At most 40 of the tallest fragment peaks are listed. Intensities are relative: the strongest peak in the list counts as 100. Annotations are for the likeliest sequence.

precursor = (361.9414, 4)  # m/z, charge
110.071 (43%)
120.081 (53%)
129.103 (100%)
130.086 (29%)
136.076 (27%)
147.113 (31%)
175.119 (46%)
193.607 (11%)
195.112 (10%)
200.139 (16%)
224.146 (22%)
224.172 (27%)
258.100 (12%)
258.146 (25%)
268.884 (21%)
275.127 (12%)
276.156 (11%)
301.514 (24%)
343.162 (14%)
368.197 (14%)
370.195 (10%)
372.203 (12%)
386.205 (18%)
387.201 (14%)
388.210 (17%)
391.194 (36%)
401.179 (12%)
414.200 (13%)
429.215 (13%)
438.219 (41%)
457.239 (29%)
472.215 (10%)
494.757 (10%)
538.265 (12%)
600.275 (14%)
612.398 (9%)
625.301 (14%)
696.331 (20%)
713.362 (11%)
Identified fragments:
129.103: y1-H2O+
130.086: y1-NH3+
147.113: y1+
193.607: b4++
200.139: b2+
258.146: y2-H2O+
276.156: y2+
368.197: b4-H2O+
386.205: b4+
401.179: internal-ERD
429.215: y7-H2O++
438.219: y7++
457.239: b5+
472.215: internal-ERDA
494.757: y8++
Possible peptides:
#1 AKADALERDAQEK	firm
Mods: none; Theoretical neutral mass: 1443.7318 Da; Precursor mass error: +3.3 ppm; Matched intensity: 43%; Bonds covered: 6 of 12; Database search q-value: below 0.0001; Organism: Streptomyces peucetius; Residues the ladder does not order: A1-K2, A3-D4, E7-Q11
Likely co-fragmented peptide: LHHASFTDR [z=3] - y1+ 175.119, b3+ 388.210, y3+ 391.194, y4+ 538.265, y6+ 696.331

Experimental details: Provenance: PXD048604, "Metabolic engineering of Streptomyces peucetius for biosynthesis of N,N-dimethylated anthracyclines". The sample material stems from Streptomyces peucetius subsp. caesius. Biomass lysed in SDS buffer, chloroform-methanol precipitation, RapiGest, DTT/iodoacetamide, trypsin digestion, StageTip C18 desalting; nanoLC (HSS T3 C18) on Q Exactive HF, positive DDA, MaxQuant LFQ. Digestion was done with trypsin. The measurements used Q Exactive HF as the mass spectrometer and HCD for fragmentation.